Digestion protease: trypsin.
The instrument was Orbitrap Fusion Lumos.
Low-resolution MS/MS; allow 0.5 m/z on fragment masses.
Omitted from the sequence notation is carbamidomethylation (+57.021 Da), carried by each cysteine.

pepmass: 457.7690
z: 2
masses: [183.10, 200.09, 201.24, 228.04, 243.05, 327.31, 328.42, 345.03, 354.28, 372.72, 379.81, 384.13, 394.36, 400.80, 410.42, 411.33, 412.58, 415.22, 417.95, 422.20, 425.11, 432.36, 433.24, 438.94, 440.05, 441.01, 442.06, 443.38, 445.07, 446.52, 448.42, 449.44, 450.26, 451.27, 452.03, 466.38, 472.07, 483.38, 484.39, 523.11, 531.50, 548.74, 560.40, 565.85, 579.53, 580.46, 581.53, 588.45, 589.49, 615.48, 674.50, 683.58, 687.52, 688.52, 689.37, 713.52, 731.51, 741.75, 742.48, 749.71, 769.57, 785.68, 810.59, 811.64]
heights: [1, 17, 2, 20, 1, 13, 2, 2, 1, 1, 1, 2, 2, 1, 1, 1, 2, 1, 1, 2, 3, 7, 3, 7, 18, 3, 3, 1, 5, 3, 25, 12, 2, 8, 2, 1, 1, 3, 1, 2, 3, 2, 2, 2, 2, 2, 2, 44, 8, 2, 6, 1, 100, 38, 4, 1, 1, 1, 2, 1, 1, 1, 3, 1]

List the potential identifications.
NIVGVPTSK - 99%

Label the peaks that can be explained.
y7 (687.52) | y6 (588.45) | y7 13C (688.52) | b2 (228.04) | b3 (327.31) | y6 13C (589.49) | y4 (432.36) | b5 (483.38) | y5 (531.50) | y4 13C (433.24) | b5 13C (484.39)

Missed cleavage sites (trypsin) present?
No missed sites.

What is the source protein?
ribose-5-phosphate isomerase (SELMODRAFT_117990, D8SJ52), residues 57 to 65 (shared; other genes: 1).